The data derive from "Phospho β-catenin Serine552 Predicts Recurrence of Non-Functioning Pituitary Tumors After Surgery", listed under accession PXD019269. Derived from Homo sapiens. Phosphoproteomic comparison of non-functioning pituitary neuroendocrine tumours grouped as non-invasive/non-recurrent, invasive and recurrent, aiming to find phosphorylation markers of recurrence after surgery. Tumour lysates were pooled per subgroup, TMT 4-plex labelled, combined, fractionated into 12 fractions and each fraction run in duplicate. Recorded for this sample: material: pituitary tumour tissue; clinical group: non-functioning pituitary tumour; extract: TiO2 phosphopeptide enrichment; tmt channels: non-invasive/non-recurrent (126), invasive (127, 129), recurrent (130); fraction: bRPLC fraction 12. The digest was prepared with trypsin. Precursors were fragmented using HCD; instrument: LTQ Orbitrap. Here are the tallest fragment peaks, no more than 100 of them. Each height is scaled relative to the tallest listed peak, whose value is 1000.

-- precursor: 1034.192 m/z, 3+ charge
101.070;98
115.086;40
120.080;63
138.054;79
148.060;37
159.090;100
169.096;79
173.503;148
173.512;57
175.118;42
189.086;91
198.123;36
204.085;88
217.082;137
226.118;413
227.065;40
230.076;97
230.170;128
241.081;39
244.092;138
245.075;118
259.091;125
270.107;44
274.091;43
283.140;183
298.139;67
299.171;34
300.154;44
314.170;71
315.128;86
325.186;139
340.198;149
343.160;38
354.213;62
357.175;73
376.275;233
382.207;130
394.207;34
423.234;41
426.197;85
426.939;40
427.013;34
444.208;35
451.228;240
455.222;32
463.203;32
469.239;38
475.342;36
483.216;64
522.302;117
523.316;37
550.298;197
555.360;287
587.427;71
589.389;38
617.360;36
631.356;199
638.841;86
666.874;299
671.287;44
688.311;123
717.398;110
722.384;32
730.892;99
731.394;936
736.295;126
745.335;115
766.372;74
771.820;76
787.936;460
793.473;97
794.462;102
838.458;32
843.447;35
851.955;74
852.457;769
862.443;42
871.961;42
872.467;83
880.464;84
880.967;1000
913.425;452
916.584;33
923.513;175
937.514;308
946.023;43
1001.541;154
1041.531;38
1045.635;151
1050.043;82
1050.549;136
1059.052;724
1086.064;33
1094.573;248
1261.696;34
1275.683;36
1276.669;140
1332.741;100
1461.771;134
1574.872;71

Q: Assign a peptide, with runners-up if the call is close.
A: [+229.1629]-K[+229.1629]ESLESEAELEGLQDAPAGPQVSEE
Confidence: 0.99

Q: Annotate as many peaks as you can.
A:
y1	148.060
y4	463.203
y6	688.311
y7	745.335
y9	913.425
b1	587.427
b4	916.584
b5	1045.635
b5 2+	523.316
b7	1261.696
b7 2+	631.356
b8	1332.741
b8 2+	666.874
b9	1461.771
b9 2+	731.394
b10	1574.872
b10 2+	787.936
b11 2+	852.457
b12 2+	880.967
b13 2+	937.514
b14 2+	1001.541
b15 2+	1059.052
b16 2+	1094.573
y2-H2O	259.091
y6-NH3	671.287
b9-H2O 2+	722.384
b11-H2O 2+	843.447
b12-H2O 2+	871.961
b15-H2O 2+	1050.043
b15-NH3 2+	1050.549
b16-NH3 2+	1086.064
internal AP	169.096
internal ES-CO	189.086
internal PQ-CO	198.123
internal ES	217.082
internal PQ	226.118
internal QD	244.092
internal GPQ	283.140
internal GLQ	299.171
internal LEG	300.154
internal AEL	314.170
internal QDA	315.128
internal PQV	325.186
internal LQD	357.175
internal GPQV	382.207
internal QVSE	444.208
internal PAGPQ	451.228
internal PAGPQV	550.298
immonium Q	101.070
intact tag	230.170
b12-H2O 2+ iso1	872.467

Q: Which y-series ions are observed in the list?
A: y1, y4, y6, y7 and y9.

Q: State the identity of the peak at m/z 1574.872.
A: m/z 1574.872: b10, the first 10 residues (KESLESEAEL), charge 1+.